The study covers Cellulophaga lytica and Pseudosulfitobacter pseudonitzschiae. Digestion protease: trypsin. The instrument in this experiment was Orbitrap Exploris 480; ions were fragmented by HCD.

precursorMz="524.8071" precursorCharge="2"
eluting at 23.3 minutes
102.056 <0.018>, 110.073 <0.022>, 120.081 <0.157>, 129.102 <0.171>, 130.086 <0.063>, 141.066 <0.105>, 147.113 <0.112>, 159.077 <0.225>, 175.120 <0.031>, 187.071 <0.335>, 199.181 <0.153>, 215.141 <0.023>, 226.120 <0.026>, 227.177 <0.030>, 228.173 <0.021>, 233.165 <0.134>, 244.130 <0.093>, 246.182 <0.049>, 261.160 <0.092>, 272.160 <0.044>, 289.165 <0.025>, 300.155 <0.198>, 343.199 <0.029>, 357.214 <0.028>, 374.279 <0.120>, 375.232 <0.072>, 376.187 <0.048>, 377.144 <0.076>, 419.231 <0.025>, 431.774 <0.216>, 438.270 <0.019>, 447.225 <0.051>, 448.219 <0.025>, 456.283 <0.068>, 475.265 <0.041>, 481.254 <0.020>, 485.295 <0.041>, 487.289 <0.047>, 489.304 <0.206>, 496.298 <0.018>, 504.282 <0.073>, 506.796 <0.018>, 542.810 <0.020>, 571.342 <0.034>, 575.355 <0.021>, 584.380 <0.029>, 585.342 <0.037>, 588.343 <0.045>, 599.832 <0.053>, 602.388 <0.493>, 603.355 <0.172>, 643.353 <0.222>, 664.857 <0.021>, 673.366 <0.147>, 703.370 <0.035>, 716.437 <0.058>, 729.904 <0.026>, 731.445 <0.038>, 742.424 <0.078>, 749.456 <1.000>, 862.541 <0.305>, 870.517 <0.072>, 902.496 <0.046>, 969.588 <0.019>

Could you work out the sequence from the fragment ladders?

At charge 2+, a precursor m/z of 524.8071 gives a neutral mass of 1047.600 Da.

y ions, from the C-terminus, starting at water plus a proton (19.018):
y1 147.113: +128.095 = K
y2 246.182: +99.069 = V
y3 374.279: +128.097 = K
y4 489.304: +115.025 = D
y5 602.388: +113.084 = L/I
y6 749.456: +147.068 = F
y7 862.541: +113.085 = L/I
Step from the last y ion to MH+: 186.07 = a gap that fits W, or A + D, or E + G (order open)

Reading the b ions from the N-terminus, with a proton (1.007) as the start:
b? 187.071: +186.064 = a gap that fits W, or A + D, or E + G (order open)
b? 300.155: +113.084 = L/I
b? 447.225: +147.070 = F
b? 902.496: +455.271 = residues not identified by this step
From the final b ion to the full peptide (MH+, water subtracted): 128.10 = K

Result: [186.064 Da]LFLDKVK, incomplete where a mass is shown. Leu and Ile weigh the same, so both are written L.

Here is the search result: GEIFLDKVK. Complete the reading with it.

- GE: calculated 186.064, observed 186.064
Calculated mass 1047.596 Da; observed 1047.600 Da.

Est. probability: 0.99
Assigned peaks:
Imm-E: 102.056
Imm-F: 120.081
y1-H2O: 129.102
y1-NH3: 130.086
y1: 147.113
a2: 159.077
b2: 187.071
y2-H2O: 228.173
IF-CO internal: 233.165
DK internal: 244.130
y2: 246.182
IF internal: 261.160
a3: 272.160
b3: 300.155
DKV internal: 343.199
LDK internal: 357.214
y3: 374.279
y6(2+): 375.232
FLD internal: 376.187
a4: 419.231
y7(2+): 431.774
b4: 447.225
LDKV internal: 456.283
y8-H2O(2+): 487.289
y4: 489.304
y8(2+): 496.298
FLDK internal: 504.282
y5-H2O: 584.380
y5: 602.388
y6-H2O: 731.445
y6: 749.456
y7: 862.541
b8: 902.496